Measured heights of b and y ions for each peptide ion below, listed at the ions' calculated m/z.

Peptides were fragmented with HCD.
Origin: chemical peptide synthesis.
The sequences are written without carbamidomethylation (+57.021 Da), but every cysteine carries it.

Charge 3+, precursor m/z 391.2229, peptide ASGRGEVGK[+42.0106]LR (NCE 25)
550.812[9999] y10^2,507.296[5200] y9^2,515.330[2600] y4,558.263[1100] b6
288.203[600] y2,458.309[500] y3,159.076[400] b2,175.119[300] y1
372.224[300] y6^2,614.398[300] y5,258.169[200] y4^2,279.635[200] b6^2
657.331[200] b7,800.462[100] y7

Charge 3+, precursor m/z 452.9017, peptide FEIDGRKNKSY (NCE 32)
484.251[9999] y8^2,540.793[8422] y9^2,426.738[6000] y7^2,967.496[5156] y8
182.081[4421] y1,277.118[4106] b2,605.315[4106] y10^2,269.113[1999] y2
588.312[1473] b10^2,852.469[842] y7,256.129[632] y4^2,397.208[526] y3
639.346[526] y5

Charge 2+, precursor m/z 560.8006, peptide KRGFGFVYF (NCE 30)
792.452[9999] b7,329.150[7900] y2,166.086[3899] y1,396.729[3899] b7^2
478.261[3300] b8^2,693.383[2700] b6,955.515[2300] b8,347.195[1000] b6^2
546.315[400] b5,285.203[200] b2,489.293[200] b4

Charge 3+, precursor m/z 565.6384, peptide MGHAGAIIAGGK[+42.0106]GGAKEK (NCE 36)
638.308[9999] b7,589.330[6000] y6,873.479[5898] y9,944.516[5698] y10
525.224[5000] b6,751.392[2300] b8,326.128[1999] b3,437.243[1800] y9^2
816.457[1600] y8,472.762[1400] y10^2,147.113[1300] y1,397.165[1100] b4
759.436[1100] y7,380.222[1000] y7^2,532.309[1000] y5,408.732[900] y8^2
404.250[800] y3,1057.600[800] y11,276.155[700] y2,822.429[600] b9
454.187[400] b5,295.169[300] y6^2,475.287[300] y4,529.304[300] y11^2
936.472[300] b11,319.658[200] b7^2,782.434[200] y17^2

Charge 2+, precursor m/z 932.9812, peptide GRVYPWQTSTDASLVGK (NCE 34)
204.134[9999] y2,1291.607[7299] b11,303.203[5297] y3,476.262[5097] b4
1449.676[3999] b13,1562.760[3999] b14,147.113[3501] y1,887.452[3501] b7
759.394[2400] b6,988.500[1999] b8,1661.828[1899] b15,725.341[1700] b13^2
681.826[1200] b12^2,1075.532[1200] b9,416.287[1100] y4,574.356[1100] y6
1362.644[1100] b12,214.130[1000] b2,646.307[1000] b11^2,494.754[800] b8^2
503.319[800] y5,695.354[700] y13^2,1176.580[700] b10,1718.850[700] b16

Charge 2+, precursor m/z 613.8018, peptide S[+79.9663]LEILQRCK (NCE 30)
704.387[9999] y5,817.471[8798] y6,591.303[5297] y4,473.761[4499] y7^2
409.239[3200] y6^2,946.514[3100] y7,530.303[2900] y8^2,410.132[2700] b3
463.245[2099] y3,281.090[1500] b2,147.113[1100] y1,307.143[900] y2
352.697[600] y5^2,523.216[500] b4

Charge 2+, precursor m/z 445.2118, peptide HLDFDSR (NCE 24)
262.151[9999] y2,639.273[4699] y5,251.150[4399] b2,628.273[3701] b5
752.357[3501] y6,524.246[1899] y4,366.177[900] b3,175.119[500] y1
377.178[300] y3,513.246[300] b4,715.305[300] b6

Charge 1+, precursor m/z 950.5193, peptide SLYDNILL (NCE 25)
706.341[9999] b6,593.257[2700] b5,819.425[2700] b7,479.214[600] b4
201.123[300] b2